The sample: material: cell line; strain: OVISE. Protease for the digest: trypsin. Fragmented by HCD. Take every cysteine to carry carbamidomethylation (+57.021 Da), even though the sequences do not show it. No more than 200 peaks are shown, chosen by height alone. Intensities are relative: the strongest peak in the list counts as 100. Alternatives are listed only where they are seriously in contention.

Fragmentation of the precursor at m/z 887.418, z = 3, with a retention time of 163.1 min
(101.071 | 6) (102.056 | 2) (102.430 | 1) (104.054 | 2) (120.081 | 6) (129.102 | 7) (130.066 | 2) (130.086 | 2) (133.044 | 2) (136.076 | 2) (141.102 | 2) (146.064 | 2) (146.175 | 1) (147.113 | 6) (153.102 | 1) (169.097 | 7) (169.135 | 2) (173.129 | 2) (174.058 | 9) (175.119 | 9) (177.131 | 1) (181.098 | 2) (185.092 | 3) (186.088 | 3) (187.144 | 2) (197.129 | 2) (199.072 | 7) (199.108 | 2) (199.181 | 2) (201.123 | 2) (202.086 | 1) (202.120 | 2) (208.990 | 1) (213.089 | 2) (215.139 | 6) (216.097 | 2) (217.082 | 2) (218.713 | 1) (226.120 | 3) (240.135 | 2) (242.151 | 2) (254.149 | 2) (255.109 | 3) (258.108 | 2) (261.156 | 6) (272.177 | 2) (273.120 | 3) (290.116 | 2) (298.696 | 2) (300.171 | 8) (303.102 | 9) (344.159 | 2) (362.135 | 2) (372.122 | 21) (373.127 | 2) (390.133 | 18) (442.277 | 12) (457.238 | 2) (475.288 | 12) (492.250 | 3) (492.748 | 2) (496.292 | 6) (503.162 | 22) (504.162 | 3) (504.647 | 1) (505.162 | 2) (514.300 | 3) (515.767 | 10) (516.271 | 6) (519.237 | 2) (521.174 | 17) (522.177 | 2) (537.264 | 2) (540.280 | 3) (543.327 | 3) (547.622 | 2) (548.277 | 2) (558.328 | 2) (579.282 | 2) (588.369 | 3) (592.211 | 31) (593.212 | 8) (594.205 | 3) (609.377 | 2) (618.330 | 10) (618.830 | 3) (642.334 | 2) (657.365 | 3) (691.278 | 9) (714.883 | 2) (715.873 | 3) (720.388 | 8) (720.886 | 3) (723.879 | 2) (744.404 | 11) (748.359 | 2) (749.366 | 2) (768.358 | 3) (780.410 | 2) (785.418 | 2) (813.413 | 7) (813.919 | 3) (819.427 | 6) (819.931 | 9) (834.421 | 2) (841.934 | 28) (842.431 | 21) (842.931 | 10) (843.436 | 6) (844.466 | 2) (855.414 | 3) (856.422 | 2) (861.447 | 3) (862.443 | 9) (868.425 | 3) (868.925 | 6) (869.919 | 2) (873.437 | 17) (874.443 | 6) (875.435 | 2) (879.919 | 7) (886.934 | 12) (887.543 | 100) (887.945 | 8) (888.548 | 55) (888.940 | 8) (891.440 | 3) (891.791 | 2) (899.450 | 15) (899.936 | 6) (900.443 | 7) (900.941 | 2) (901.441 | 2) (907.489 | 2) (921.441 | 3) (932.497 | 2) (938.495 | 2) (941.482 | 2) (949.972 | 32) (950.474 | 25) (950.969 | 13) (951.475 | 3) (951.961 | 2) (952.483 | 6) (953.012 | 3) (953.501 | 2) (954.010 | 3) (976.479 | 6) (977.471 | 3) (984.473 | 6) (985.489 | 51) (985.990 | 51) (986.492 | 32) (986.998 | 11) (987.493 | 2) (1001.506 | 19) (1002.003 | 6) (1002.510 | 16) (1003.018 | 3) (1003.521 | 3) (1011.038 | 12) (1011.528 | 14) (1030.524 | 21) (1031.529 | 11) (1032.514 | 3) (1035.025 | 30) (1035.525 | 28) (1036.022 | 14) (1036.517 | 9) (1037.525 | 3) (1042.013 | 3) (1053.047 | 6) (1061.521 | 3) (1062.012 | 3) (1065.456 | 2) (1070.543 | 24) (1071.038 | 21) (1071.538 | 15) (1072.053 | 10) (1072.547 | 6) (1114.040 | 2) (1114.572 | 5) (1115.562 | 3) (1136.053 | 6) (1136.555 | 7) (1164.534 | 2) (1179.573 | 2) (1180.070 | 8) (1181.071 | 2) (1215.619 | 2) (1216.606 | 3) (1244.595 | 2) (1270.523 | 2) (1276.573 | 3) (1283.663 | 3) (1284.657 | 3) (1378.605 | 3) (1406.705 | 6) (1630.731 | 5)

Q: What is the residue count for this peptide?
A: Residues: 27.

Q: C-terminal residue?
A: That is arginine (R).

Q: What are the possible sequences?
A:
* (ac)-MESMAVATDGGERPGVPAGSGLSASQR (0.99)

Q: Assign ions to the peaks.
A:
  985.990 y21^2 iso1
  985.489 y21^2
  986.492 y21^2 iso2
  949.972 y20^2
  592.211 b5
  1035.025 y22^2
  841.934 y18^2
  1035.525 y22^2 iso1
  950.474 y20^2 iso1
  1070.543 y23^2
  503.162 b4-H2O
  372.122 b3-H2O
  842.431 y18^2 iso1
  1071.038 y23^2 iso1
  1030.524 y11
  390.133 b3
  521.174 b4
  899.450 y19^2
  1071.538 y23^2 iso2
  1036.022 y22^2 iso2
  950.969 y20^2 iso2
  1031.529 y11 iso1
  986.998 y21^2 iso3
  515.767 y11^2
  842.931 y18^2 iso2
  174.058 b1
  175.119 y1
  303.102 b2
  1036.517 y22^2 iso3
  691.278 b6
  862.443 y9
  593.212 b5 iso1
  720.388 y15^2
  813.413 y17^2
  199.072 ES-H2O internal
  169.097 PA internal
  1136.555 y24^2 iso1
  101.071 immonium Q
  1136.053 y24^2
  976.479 y21-H2O^2
  516.271 y11^2 iso1
  843.436 y18^2 iso3
  1630.731 b16
  813.919 y17^2 iso1
  720.886 y15^2 iso1
  226.120 PAG internal
  273.120 AGSG internal
  1284.657 y14 iso1
  504.162 b4-H2O iso1
  1283.663 y14
  951.475 y20^2 iso3
  642.334 y14^2
  522.177 b4 iso1
  1179.573 y25^2
  173.129 LS-CO internal
  242.151 AVA internal
  146.064 a1
  216.097 SQ internal
  169.135 VP-CO internal
  102.056 immonium E
  548.277 y5
  197.129 VP internal
  373.127 b3-H2O iso1
  201.123 LS internal
  254.149 PGV internal
  104.054 immonium M
  290.116 SMA internal
  505.162 b4-H2O iso2
  362.135 a3
  217.082 ES internal
  141.102 PA-CO internal

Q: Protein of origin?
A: Guided entry of tail-anchored proteins factor CAMLG (CAMLG, P49069), residues 1 to 27.

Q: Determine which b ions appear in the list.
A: b1, b2, b3, b4, b5, b6 and b16.

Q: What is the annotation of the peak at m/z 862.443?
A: m/z 862.443: y9, the last 9 residues (GSGLSASQR), charge 1+.